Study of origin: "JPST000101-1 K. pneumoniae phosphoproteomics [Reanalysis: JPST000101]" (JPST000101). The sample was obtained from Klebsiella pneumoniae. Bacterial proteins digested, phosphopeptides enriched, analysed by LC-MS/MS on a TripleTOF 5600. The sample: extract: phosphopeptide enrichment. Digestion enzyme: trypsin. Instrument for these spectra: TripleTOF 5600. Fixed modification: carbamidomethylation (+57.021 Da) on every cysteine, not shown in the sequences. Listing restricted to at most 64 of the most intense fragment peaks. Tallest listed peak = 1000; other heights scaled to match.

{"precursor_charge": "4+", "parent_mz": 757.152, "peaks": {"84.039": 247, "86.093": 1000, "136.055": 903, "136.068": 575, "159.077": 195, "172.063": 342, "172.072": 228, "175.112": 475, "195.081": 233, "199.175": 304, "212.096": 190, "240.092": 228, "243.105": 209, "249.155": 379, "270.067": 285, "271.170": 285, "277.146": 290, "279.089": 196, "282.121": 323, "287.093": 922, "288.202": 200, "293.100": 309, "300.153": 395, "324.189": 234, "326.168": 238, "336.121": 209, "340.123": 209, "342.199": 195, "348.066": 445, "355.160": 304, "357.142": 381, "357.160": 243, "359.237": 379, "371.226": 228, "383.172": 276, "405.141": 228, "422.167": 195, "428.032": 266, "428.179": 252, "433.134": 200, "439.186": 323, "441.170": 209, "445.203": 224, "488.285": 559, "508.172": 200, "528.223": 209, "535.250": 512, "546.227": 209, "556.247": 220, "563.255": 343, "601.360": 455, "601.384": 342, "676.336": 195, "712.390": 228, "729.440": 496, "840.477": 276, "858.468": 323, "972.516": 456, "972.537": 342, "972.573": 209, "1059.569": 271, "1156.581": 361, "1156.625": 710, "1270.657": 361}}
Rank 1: NGDYLILDAVNNQVLINPSNEQIEALR
Match confidence: 90%
Mods: none
Theoretical neutral mass: 3024.5516 Da
Explained peaks: 172.072 b2; 270.067 b3-NH3; 287.093 b3; 288.202 y2; 300.153 int LDA; 336.121 int GDY; 359.237 y3; 428.179 int PSNE; 433.134 b4-NH3; 488.285 y4; 535.250 a5; 546.227 b5-NH3; 563.255 b5; 601.360 y5; 676.336 b6; 712.390 y6-NH3; 858.468 y7; 972.516 y8; 1156.581 y10; 1270.657 y11